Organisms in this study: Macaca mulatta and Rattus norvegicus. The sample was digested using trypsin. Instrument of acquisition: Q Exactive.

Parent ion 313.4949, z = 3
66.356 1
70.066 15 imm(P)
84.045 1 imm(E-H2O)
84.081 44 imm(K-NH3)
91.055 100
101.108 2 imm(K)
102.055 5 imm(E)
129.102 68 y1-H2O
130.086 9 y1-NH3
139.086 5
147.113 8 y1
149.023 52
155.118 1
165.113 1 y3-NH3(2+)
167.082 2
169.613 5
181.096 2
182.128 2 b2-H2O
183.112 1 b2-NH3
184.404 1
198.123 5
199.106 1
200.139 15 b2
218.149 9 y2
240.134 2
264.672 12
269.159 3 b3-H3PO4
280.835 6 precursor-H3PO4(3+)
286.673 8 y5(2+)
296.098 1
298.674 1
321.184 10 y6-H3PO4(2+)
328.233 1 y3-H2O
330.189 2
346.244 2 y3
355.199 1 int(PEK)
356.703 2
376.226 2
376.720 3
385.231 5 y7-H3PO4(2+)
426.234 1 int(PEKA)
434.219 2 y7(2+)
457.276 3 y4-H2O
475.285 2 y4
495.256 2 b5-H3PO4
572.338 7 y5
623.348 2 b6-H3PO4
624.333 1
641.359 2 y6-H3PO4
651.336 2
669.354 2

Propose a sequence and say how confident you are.
#1 AKS(+79.97)PEKAK (high)

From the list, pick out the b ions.
b2.

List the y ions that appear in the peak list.
y1, y2, y3, y4, y5 and y7.